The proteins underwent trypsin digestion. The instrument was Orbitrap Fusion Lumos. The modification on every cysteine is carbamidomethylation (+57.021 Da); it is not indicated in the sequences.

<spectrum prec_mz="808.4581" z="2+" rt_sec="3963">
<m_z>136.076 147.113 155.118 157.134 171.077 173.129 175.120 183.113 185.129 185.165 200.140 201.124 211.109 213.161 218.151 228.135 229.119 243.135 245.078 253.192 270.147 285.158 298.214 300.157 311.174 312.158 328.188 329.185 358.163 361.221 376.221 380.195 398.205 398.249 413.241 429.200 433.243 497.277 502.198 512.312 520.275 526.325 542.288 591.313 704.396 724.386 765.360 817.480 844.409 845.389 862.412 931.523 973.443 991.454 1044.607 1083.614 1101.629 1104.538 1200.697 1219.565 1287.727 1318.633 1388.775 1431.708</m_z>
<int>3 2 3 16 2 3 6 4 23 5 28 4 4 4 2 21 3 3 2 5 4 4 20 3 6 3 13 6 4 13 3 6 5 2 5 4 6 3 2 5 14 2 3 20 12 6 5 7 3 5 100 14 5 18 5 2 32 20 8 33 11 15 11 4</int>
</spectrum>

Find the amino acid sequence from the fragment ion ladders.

Neutral precursor mass: 1614.902 Da, from m/z 808.4581 at charge 2+.

We read the y series from the C-terminus, starting from water plus a proton (19.018):
y1 147.113: +128.095 = K
y2 218.151: +71.038 = A
y4 376.221: +158.070 = a gap that could be A + S, or G + T
y5 433.243: +57.022 = G
y6 520.275: +87.032 = S
y7 591.313: +71.038 = A
y8 704.396: +113.083 = L/I
y9 817.480: +113.084 = L/I
y10 931.523: +114.043 = N
y11 1044.607: +113.084 = L/I
y12 1101.629: +57.022 = G
y13 1200.697: +99.068 = V
y14 1287.727: +87.030 = S
y15 1388.775: +101.048 = T
What remains between the final y ion and the whole peptide (MH+)? 227.13 = a gap that could be A + R, or L/I + N, or Q + V

Beginning at a proton (1.007), read the b ions from the N-terminus:
b2 228.135: +227.128 = a gap that could be A + R, or L/I + N, or Q + V
b3 329.185: +101.050 = T

The steps fix <gap 227.128>TSVGLNLLASG<gap 158.070>AK, where a mass stands for residues that they leave open. Any L could be I.

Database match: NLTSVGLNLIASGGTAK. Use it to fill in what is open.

NL accounts for the 227.128 gap (calc. 227.127).
GT accounts for the 158.070 gap (calc. 158.069).
Total: 1614.894 Da calculated, 1614.902 Da from the precursor.

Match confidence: 99%
Ion assignments: y1+ at 147.113 | y2+ at 218.151 | y4+ at 376.221 | y5+ at 433.243 | y6+ at 520.275 | y7+ at 591.313 | y8+ at 704.396 | y9+ at 817.480 | y10+ at 931.523 | y11+ at 1044.607 | y12+ at 1101.629 | y13+ at 1200.697 | y14+ at 1287.727 | y15+ at 1388.775 | b2+ at 228.135 | b3+ at 329.185 | y2-NH3+ at 201.124 | y12-H2O+ at 1083.614 | b2-NH3+ at 211.109 | b3-H2O+ at 311.174 | b3-NH3+ at 312.158 | b4-H2O+ at 398.205 | b5-H2O+ at 497.277 | a2+ at 200.140 | internal GLN at 285.158
Likely also present: AILVDLEPGTMDSVR (2+), giving y1+ at 175.120 | b2+ at 185.129 | b3+ at 298.214 | y3+ at 361.221 | b5+ at 512.312 | y7+ at 765.360 | y8+ at 862.412 | y9+ at 991.454 | y10+ at 1104.538 | y11+ at 1219.565 | y12+ at 1318.633